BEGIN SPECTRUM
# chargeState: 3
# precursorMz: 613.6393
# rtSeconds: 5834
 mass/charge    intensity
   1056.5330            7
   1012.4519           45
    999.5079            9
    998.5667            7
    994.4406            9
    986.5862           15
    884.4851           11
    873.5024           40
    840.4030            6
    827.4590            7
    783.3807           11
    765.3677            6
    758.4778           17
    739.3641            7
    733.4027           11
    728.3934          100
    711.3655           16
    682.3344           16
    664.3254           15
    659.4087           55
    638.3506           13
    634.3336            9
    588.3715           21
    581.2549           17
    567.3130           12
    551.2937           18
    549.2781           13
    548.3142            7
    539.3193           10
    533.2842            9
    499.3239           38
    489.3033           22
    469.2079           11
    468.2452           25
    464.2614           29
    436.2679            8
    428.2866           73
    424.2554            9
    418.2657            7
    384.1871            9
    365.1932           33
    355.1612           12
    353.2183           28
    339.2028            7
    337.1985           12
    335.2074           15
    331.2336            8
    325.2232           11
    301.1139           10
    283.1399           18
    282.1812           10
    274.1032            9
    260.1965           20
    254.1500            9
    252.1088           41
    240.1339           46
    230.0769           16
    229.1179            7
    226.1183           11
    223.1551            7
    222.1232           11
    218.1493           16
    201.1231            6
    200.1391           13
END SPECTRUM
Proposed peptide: GGHIVSMTGDGVNDAPALK
Assignment confidence: confident, 99%
Mods: none; Chemical formula: C77H127N23O27S; Theoretical neutral mass: 1837.8992 Da; Mass error: -1.7 ppm; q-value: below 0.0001; Protein: Proton transporting ATPase, E1-E2 family (CT1683, Q8KBU9)
Annotation: {"230.0769": "int. ND", "240.1339": "int. APA", "252.1088": "b3", "260.1965": "y2", "274.1032": "int. TGD", "282.1812": "int. PAL", "301.1139": "int. NDA", "331.2336": "y3", "337.1985": "a4", "353.2183": "int. APAL", "355.1612": "int. DAPA", "365.1932": "b4", "428.2866": "y4", "436.2679": "a5", "464.2614": "b5", "499.3239": "y5", "533.2842": "b6-H2O", "551.2937": "b6", "664.3254": "b7-H2O", "682.3344": "b7", "711.3655": "y7-NH3", "728.3934": "y7", "765.3677": "b8-H2O", "783.3807": "b8", "827.4590": "y8", "840.4030": "b9", "884.4851": "y9", "994.4406": "b11-H2O", "999.5079": "y10", "1012.4519": "b11", "1056.5330": "y11"}

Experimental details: Biological source: Chlorobaculum tepidum TLS. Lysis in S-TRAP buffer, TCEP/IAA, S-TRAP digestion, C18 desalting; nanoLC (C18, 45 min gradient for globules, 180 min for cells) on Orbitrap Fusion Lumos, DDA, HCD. The sample: material: whole cell lysate; time: 20 hours post incubation. Proteolysis: trypsin. The technique used to fragment the peptides was HCD.